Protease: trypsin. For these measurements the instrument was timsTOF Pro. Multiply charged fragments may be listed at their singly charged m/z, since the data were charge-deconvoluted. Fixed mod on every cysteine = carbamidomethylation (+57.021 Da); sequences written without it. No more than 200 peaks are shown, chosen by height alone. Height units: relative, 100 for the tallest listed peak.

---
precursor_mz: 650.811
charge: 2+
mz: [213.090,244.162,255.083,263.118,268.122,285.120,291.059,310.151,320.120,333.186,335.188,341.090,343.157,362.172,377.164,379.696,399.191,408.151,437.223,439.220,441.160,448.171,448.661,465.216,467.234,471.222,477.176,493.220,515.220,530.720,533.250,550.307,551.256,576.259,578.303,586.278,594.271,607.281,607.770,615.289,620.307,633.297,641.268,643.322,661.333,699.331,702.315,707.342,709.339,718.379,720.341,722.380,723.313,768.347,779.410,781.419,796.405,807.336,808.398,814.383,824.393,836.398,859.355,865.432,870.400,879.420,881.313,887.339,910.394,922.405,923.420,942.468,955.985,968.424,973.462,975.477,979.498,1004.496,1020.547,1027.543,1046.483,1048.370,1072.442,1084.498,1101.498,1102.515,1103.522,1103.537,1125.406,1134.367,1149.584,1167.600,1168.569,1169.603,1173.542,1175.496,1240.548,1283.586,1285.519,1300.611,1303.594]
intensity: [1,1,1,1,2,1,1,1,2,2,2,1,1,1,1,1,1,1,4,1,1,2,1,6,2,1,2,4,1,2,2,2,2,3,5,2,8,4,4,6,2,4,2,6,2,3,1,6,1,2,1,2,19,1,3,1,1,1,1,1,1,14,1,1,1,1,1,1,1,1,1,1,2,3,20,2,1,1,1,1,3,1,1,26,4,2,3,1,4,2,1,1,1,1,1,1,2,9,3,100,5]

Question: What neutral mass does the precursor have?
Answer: Take the m/z, subtract 1.00728, multiply what remains by 2, and you get 1299.607 Da.

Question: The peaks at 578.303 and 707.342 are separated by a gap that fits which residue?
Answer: Gap of 129.039 observed, consistent with residue mass 129.043 for glutamate (E).

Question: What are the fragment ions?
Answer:
- p, 1300.611
- y8-NH3, 1084.498
- y7, 973.462
- y5, 723.313
- y6, 836.398
- y4, 594.271
- b4, 465.216
- b6, 707.342
- y9^2, 615.289
- b5, 578.303
- y3, 493.220
- a4, 437.223
- y8, 1101.498
- b8, 968.424
- y4-H2O, 576.259
- y2, 333.186
- a5, 550.307
- y8^2, 551.256
- b3-H2O, 310.151
- b7, 808.398

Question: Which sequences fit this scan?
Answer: AQQHIETCWK [near certain]

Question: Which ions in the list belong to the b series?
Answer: b4, b5, b6, b7 and b8.

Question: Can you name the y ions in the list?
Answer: y2, y3, y4, y5, y6, y7, y8 and y9.

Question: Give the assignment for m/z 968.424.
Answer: The signal at m/z 968.424 corresponds to b8, namely the first 8 residues (AQQHIETC), charge 1+.